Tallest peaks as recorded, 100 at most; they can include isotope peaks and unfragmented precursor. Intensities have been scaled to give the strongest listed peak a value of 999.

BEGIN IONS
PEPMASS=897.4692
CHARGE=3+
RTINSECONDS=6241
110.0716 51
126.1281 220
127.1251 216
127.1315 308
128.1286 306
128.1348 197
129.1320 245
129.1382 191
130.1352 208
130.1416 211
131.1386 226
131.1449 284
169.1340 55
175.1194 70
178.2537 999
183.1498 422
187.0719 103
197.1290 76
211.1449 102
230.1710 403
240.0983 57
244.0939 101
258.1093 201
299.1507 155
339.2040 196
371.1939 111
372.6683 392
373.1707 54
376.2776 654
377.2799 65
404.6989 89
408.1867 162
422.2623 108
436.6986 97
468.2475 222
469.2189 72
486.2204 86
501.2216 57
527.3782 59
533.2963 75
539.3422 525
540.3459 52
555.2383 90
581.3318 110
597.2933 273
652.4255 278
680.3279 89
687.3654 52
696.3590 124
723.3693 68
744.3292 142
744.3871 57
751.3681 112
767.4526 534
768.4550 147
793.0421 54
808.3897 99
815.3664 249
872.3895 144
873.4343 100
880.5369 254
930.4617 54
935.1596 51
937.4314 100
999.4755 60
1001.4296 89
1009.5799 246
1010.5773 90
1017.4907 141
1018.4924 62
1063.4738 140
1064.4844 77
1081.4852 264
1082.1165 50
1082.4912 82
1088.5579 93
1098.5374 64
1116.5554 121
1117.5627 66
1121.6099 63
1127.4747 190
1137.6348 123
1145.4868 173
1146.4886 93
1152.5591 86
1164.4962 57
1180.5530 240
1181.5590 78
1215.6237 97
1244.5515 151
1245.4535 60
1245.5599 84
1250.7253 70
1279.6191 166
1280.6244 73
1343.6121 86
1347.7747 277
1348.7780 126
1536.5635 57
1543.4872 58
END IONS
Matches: {"(tmt)-GYM(ox)M(ox)AGEGSVVPIQEIDLYK(tmt)": "99%"}
Mods: a TMT 6/10/11-plex tag on the N-terminus, oxidation on M3, oxidation on M4 and a TMT 6/10/11-plex tag on K20
Calculated mass: 2689.3749 Da
Precursor error: +4.0 ppm
Intensity explained: 69%
Cleavages seen: 16 of 19
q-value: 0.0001
Source protein: ResB family protein (Dhaf_3358, B8G2M6)
Location: 186-205
Precursor neutral mass: 2689.386 Da
Peak identities:
376.28	y1
767.45	y4
539.34	y2
230.17	tag ion
127.13	reporter ion
128.13	reporter ion
131.14	reporter ion
652.43	y3
1347.77	y9
597.29	b3
1081.49	b9-CH4SO
880.54	y5
815.37	b5
1009.58	y6
129.13	reporter ion
1180.55	b10-CH4SO
131.14	reporter ion
468.25	PIQE internal
126.13	reporter ion
127.13	reporter ion
130.14	reporter ion
130.14	reporter ion
258.11	AGE internal
128.13	reporter ion
339.20	PIQ internal
129.14	reporter ion
1127.47	b9-H2O
1145.49	b9
1279.62	b11-CH4SO
1244.55	b10
768.46	y4 isotope
872.39	b6
744.33	b4
1348.78	y9 isotope
696.36	PIQEID internal
1137.63	y7
751.37	b5-CH4SO
371.19	IQE internal
581.33	PIQEI internal
422.26	a2
244.09	GEG internal
937.43	b7-CH4SO
808.39	b6-CH4SO
1146.49	b9 isotope
1010.58	y6 isotope
680.33	b4-CH4SO
1001.43	b7
1343.61	b11
486.22	QEID internal
1245.56	b10 isotope
1082.49	b9-CH4SO isotope
1181.56	b10-CH4SO isotope
533.30	b3-CH4SO
1280.62	b11-CH4SO isotope
1250.73	y8
377.28	y1 isotope
240.10	AGE-H2O internal
373.17	EGSV internal
540.35	y2 isotope

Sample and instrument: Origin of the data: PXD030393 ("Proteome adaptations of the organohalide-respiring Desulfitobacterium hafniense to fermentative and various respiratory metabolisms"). Species sampled: Desulfitobacterium hafniense DCB-2. Conditions of this sample: strain: DCB-2; material: cells; extract: OFF-Gel peptide fraction; fraction: 01. The sample was digested using trypsin. Instrument: Orbitrap Fusion Lumos (fragmentation by HCD).